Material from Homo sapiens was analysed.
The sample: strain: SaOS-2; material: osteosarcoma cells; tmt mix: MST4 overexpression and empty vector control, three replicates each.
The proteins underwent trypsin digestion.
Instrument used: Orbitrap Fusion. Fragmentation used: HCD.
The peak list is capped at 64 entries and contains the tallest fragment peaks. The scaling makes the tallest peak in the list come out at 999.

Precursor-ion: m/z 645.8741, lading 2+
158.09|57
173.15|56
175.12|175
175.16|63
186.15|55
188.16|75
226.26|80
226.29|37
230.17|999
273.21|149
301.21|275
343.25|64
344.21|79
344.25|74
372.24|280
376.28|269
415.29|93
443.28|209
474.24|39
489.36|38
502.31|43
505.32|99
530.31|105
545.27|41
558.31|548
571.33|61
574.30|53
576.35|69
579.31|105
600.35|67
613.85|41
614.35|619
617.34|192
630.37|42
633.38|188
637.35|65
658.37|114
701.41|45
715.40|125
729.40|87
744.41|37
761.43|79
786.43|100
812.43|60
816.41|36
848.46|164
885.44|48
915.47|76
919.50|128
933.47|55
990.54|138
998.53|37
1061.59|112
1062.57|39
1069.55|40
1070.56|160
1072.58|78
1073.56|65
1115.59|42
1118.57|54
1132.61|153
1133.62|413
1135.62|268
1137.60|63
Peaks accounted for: 230.17 -> cleaved tag | 372.24 -> b2 | 301.21 -> b1 | 376.28 -> y1 | 443.28 -> b3 | 633.38 -> y4 | 848.46 -> y6 | 273.21 -> a1 | 990.54 -> y8 | 919.50 -> y7 | 715.40 -> b6 | 658.37 -> b5 | 530.31 -> b4 | 786.43 -> b7 | 505.32 -> y2 | 415.29 -> a3 | 761.43 -> y5 | 915.47 -> b8 | 344.25 -> a2 | 576.35 -> y3 | 630.37 -> a5 | 744.41 -> y5-NH3
Candidates:
1. [TMT6plex]-AAASQGAEK[TMT6plex] 0.99
Modifications: a TMT 6/10/11-plex tag on the N-terminus and a TMT 6/10/11-plex tag on K9; Elemental formula: C49[13C]8H97N13[15N]2O18; Precursor error: -0.7 ppm; Intensity explained: 46%; Bond coverage: 8 of 8; Source protein: G patch domain-containing protein 8 (GPATCH8, Q9UKJ3); Organism: Homo sapiens; Neutral mass: 1289.734 Da